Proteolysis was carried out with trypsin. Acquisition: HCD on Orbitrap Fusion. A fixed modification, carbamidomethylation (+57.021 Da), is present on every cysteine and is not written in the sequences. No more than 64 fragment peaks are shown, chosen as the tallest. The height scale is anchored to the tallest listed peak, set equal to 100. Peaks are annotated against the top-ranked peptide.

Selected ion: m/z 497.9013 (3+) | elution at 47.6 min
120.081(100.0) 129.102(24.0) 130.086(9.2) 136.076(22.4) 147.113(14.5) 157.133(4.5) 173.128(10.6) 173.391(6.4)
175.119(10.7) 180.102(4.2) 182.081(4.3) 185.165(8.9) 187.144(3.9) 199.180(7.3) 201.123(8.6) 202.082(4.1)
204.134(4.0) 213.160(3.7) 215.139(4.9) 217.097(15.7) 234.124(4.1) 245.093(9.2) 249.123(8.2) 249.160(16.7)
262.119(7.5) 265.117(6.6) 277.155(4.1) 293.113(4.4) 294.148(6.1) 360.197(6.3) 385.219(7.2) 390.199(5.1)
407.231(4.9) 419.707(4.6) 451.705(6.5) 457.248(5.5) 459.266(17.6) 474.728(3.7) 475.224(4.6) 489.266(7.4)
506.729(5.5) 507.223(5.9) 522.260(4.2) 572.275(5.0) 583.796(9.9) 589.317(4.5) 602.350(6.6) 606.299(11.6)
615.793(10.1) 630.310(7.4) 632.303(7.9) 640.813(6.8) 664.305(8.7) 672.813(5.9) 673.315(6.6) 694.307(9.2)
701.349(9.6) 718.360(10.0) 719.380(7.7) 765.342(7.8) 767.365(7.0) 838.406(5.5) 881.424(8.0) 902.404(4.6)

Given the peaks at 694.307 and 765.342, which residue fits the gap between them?
Gap of 71.035 observed, consistent with residue mass 71.037 for alanine (A).

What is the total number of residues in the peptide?
13 residues.

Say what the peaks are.
| m/z | ion |
|---|---|
| 147.113 | y1+ |
| 294.148 | y2+ |
| 407.231 | y3+ |
| 522.260 | y4+ |
| 694.307 | y6+ |
| 765.342 | y7+ |
| 902.404 | y8+ |
| 451.705 | y8++ |
| 572.275 | y10++ |
| 615.793 | y11++ |
| 672.813 | y12++ |
| 262.119 | b2+ |
| 129.102 | y1-H2O+ |
| 130.086 | y1-NH3+ |
| 630.310 | y6-CH4SO+ |
| 701.349 | y7-CH4SO+ |
| 838.406 | y8-CH4SO+ |
| 419.707 | y8-CH4SO++ |
| 506.729 | y9-H2O++ |
| 507.223 | y9-NH3++ |
| 583.796 | y11-CH4SO++ |
| 640.813 | y12-CH4SO++ |
| 664.305 | y12-NH3++ |
| 245.093 | b2-NH3+ |
| 234.124 | a2+ |
| 120.081 | imm. F |
| 673.315 | y12++ M+1 |

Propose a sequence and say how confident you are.
FNSLQHAGDDLM[Oxidation]K
Probability correct: 99%

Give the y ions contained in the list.
y1, y2, y3, y4, y6, y7, y8, y10, y11 and y12.

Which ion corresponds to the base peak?
What appears at m/z 120.081 is imm. F, namely the immonium ion of phenylalanine.